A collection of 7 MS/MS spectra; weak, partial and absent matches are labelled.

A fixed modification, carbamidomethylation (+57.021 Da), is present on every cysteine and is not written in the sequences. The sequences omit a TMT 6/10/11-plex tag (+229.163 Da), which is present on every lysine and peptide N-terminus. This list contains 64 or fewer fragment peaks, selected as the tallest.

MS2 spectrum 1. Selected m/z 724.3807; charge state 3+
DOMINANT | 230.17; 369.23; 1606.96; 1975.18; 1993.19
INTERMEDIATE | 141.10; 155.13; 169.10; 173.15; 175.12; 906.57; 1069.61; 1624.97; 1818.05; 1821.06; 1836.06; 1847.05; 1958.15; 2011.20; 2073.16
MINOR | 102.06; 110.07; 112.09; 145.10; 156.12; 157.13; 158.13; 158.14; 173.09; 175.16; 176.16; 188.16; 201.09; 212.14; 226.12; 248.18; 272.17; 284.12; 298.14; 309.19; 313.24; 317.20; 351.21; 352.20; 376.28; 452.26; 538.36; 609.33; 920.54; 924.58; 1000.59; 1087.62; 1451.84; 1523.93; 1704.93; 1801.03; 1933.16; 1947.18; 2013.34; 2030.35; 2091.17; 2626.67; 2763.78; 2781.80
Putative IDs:
1) SYKYS(ph)PKT(ph)PPR, secure
Interpreted peaks: 112.09 immonium R-17, 175.12 y1, 230.17 cleaved tag, 272.17 y2, 317.20 b1, 351.21 y3-18, 352.20 y3-17, 369.23 y3, 906.57 y6-98, 1000.59 b4, 1069.61 b5-98, 1523.93 b7-98, 1704.93 b8-98

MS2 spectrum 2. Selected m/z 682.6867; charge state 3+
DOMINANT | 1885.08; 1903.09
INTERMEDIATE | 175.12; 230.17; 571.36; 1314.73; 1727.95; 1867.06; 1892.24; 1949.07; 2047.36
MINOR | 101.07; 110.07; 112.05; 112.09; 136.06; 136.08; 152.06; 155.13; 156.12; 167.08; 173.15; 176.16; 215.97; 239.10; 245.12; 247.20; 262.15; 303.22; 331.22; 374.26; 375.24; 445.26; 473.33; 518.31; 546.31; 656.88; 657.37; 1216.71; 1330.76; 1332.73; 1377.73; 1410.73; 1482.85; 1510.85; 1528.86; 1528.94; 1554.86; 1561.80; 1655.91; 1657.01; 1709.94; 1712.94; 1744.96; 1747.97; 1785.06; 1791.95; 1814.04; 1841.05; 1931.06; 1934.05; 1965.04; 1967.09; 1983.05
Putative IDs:
1) TNTM(ox)NGSKS(ph)PVISR, favoured
2) TNTM(ox)NGS(ph)KSPVISR, outside chance
The fragments leave the site open.
Interpreted peaks (best match): 112.09 immonium R-17, 175.12 y1, 230.17 cleaved tag, 245.12 y2-17, 262.15 y2, 303.22 a1, 331.22 b1, 375.24 y3, 445.26 b2, 518.31 a3, 546.31 b3, 571.36 y5, 1377.73 b9-98

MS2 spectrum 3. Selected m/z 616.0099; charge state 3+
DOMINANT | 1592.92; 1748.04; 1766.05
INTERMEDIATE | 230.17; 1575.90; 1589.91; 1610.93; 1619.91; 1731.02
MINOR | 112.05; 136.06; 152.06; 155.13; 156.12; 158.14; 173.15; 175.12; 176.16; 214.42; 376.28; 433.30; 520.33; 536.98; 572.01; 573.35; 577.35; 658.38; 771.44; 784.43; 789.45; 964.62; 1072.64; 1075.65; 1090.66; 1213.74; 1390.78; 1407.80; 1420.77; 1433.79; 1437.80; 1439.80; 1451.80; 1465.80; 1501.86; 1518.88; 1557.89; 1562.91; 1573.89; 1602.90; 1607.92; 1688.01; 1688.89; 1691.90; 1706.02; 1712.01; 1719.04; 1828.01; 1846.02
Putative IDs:
1) SGQRGS(ph)SKSGK, favoured
2) S(ph)GQRGSSKSGK, outside chance
The fragments leave the site open.
Interpreted peaks (best match): 230.17 cleaved tag, 376.28 y1, 433.30 y2, 520.33 y3, 658.38 b4, 784.43 b6-98, 964.62 y5, 1090.66 y7-98, 1846.02 precursor

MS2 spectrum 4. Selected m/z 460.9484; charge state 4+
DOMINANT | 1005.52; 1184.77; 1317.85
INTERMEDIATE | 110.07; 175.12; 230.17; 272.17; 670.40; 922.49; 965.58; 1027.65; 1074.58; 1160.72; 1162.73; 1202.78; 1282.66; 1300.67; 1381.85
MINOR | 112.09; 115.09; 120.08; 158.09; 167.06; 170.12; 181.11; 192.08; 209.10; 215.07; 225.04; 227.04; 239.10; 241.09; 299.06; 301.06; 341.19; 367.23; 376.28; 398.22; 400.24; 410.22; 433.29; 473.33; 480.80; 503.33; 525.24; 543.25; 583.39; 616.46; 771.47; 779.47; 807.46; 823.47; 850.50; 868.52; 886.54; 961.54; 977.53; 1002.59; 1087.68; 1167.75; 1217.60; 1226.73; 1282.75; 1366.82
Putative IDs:
1) HFRHDT(ph)PDSS(ph)PR, favoured
2) HFRHDT(ph)PDS(ph)SPR, outside chance
The fragments leave the site open.
Interpreted peaks (best match): 110.07 immonium H, 112.09 immonium R-17, 120.08 immonium F, 158.09 y1-17, 175.12 y1, 230.17 cleaved tag, 272.17 y2, 341.19 y3-98, 367.23 b1, 543.25 y5-98, 670.40 b3, 779.47 a4, 807.46 b4, 922.49 b5, 1005.52 b6-98, 1217.60 b8-98

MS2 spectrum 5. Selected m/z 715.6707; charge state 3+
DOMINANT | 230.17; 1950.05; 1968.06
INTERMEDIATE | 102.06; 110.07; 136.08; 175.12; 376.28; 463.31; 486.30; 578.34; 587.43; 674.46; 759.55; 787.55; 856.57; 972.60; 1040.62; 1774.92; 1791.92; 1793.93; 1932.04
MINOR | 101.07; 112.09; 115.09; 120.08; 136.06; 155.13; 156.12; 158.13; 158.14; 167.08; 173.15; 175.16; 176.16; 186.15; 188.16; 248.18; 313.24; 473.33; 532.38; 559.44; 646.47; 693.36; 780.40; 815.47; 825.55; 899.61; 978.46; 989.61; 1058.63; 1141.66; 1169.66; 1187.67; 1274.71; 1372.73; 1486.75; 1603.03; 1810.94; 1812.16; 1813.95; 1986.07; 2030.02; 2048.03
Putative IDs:
1) KSLS(ph)DSES(ph)DDSK, favoured
2) KSLS(ph)DS(ph)ESDDSK, outside chance
The fragments leave the site open.
Interpreted peaks (best match): 102.06 immonium E, 230.17 cleaved tag, 376.28 y1, 463.31 y2, 486.30 b5-98(2+), 559.44 a1, 578.34 y3, 587.43 b1, 646.47 a2, 674.46 b2, 693.36 y4, 759.55 a3, 787.55 b3, 856.57 b4-98, 978.46 y7-98, 1058.63 b6-98, 1187.67 b7-98

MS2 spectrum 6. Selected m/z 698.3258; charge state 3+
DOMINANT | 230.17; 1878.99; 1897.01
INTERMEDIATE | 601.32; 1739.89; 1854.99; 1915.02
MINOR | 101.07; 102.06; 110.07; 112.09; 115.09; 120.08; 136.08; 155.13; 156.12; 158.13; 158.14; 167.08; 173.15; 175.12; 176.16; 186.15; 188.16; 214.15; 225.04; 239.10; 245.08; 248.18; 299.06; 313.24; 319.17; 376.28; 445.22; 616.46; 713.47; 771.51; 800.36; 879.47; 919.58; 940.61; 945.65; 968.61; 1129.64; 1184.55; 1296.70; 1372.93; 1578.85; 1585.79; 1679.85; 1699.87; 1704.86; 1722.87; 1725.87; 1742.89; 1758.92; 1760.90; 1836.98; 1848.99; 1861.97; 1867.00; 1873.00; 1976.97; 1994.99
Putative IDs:
1) GKS(ph)SFFSDRGS(ph)GSR, favoured
2) GKSS(ph)FFSDRGS(ph)GSR, outside chance
The fragments leave the site open.
Interpreted peaks (best match): 112.09 immonium R-17, 120.08 immonium F, 175.12 y1, 230.17 cleaved tag, 319.17 y3, 445.22 y5-98, 601.32 y6-98, 616.46 a2, 713.47 b3-98, 1184.55 y11-98, 1296.70 b8-98

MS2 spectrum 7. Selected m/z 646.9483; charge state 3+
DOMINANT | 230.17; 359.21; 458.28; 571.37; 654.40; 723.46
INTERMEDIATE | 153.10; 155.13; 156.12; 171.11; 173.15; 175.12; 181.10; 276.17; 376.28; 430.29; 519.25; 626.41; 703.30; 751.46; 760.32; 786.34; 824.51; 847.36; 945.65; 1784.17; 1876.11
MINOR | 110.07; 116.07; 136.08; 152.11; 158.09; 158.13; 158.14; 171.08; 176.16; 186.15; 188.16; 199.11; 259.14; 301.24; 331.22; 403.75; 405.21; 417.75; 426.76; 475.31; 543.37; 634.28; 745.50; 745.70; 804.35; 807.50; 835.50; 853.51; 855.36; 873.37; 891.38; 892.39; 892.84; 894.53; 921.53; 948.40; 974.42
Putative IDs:
1) EVLT(ph)PTSTS(ph)DNETR, probable
2) EVLTPT(ph)STS(ph)DNETR, outside chance
The fragments leave the site open.
Interpreted peaks (best match): 158.09 y1-17, 171.11 int PT-28, 175.12 y1, 181.10 int PT-18, 199.11 int PT, 230.17 cleaved tag, 259.14 y2-17, 276.17 y2, 331.22 a1, 359.21 b1, 405.21 y3, 430.29 a2, 458.28 b2, 519.25 y4, 543.37 a3, 571.37 b3, 634.28 y5, 654.40 b4-98, 703.30 y6-98, 751.46 b5-98, 804.35 y7-98, 891.38 y8-98, 892.39 y8-98 M+1

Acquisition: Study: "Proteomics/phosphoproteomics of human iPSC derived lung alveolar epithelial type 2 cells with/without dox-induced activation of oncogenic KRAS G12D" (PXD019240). Sample from Homo sapiens. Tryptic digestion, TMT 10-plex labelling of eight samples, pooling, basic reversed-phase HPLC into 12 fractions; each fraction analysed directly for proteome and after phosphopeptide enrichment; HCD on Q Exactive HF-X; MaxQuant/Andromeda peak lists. The peptides come from proteins digested with trypsin. Instrument | Q Exactive HF-X. Fragment m/z values are singly charged equivalents where a charge could be assigned, and as recorded otherwise.